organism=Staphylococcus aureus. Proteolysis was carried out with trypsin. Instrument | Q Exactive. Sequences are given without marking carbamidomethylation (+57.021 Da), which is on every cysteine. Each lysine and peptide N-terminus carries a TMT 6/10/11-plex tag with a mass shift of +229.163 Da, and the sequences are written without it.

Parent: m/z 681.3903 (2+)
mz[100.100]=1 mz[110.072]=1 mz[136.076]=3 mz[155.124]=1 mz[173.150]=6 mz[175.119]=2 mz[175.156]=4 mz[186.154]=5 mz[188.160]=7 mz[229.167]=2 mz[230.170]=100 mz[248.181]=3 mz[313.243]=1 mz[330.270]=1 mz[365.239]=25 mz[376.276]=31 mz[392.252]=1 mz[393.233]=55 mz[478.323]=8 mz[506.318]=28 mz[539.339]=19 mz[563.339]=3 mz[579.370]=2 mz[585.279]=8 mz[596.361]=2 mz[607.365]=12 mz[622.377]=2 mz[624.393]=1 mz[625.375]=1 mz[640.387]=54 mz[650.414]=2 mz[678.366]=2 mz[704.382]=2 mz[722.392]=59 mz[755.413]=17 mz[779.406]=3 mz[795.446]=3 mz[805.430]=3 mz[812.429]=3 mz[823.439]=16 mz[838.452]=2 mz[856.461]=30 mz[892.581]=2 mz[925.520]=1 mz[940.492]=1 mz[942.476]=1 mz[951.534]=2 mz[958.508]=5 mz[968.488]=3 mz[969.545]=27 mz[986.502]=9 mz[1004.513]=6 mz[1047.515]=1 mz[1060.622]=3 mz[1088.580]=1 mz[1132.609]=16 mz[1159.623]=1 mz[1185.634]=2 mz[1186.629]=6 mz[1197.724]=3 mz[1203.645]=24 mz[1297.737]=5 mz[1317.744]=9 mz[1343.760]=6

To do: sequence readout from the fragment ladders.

Taking the precursor at m/z 681.3903 with its charge of 2+, we get a neutral mass of 1360.766 Da.

Series: y; read from: C-terminus; start: water plus a proton (19.018):
y1 376.276: +357.258 = K(+229.16)
y2 539.339: +163.063 = Y
y3 640.387: +101.048 = T
y4 755.413: +115.026 = D
y5 856.461: +101.048 = T
y6 969.545: +113.084 = L/I
Whole peptide (MH+) minus the last y ion: 392.23 = Y with the terminal +229.16

b series (read from the N-terminus; start 1.007, a proton):
b1 393.233: +392.226 = Y with the terminal +229.16
b2 506.318: +113.085 = L/I
b3 607.365: +101.047 = T
b4 722.392: +115.027 = D
b5 823.439: +101.047 = T
b6 986.502: +163.063 = Y
(MH+ - H2O) less the final b ion: 357.26 = K(+229.16)

The matching sequence is YLTDTYK, which has a calculated mass of 1360.764 Da. The steps do not tell L from I, so the letters chosen there are not shown by the ladders.

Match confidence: near certain
Peak annotations: 136.08 [Imm-Y], 230.17 [tag ion], 365.24 [a1], 376.28 [y1], 393.23 [b1], 478.32 [a2], 506.32 [b2], 539.34 [y2], 579.37 [a3], 607.37 [b3], 622.38 [y3-H2O], 640.39 [y3], 704.38 [b4-H2O], 722.39 [b4], 755.41 [y4], 795.45 [a5], 805.43 [b5-H2O], 823.44 [b5], 838.45 [y5-H2O], 856.46 [y5], 951.53 [y6-H2O], 958.51 [a6], 968.49 [b6-H2O], 969.55 [y6], 986.50 [b6]